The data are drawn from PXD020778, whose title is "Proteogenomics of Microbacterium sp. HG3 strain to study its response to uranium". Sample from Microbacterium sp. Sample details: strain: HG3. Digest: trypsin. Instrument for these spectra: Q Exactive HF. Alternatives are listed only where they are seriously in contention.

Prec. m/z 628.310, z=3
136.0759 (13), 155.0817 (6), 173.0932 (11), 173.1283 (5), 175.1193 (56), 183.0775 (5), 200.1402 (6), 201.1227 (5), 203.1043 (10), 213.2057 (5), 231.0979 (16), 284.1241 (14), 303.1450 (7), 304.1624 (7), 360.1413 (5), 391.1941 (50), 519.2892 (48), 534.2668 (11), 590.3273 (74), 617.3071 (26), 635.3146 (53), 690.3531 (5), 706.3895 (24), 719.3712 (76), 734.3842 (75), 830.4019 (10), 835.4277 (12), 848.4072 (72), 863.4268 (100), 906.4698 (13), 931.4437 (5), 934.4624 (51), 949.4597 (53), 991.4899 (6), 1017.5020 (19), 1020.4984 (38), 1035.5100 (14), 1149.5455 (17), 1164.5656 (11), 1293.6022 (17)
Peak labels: 175.12: y1 +R; 304.16: y2 +E; 391.19: y3 +S; 519.29: y4 +K; 590.33: y5 +A; 719.37: y6 +E; 848.41: y7 +E; 949.46: y8 +T; 1020.50: y9 +A; 1149.55: y10 +E; 534.27: b4; 635.31: b5 +T; 734.38: b6 +V; 863.43: b7 +E; 934.46: b8 +A; 1035.51: b9 +T; 1164.57: b10 +E; 1293.60: b11 +E; 830.40: y7-H2O; 931.44: y8-H2O; 303.15: b2-NH3; 617.31: b5-H2O; 1017.50: b9-H2O; 706.39: a6; 835.43: a7; 906.47: a8; 155.08: int. AT-H2O; 173.09: int. AT; 173.13: int. VT-CO; 200.14: int. AK; 201.12: int. VT; 203.10: int. TE-CO; 231.10: int. TE; 360.14: int. TEE; 136.08: imm Y
Call: YRDVTVEATEEAKSER
Confidence in the match: very strong
Could also be: none in contention
Molecular formula: C78H127N23O31 | Share of listed intensity explained: 97% | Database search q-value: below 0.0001 | Order not shown by the fragments: Y1-V4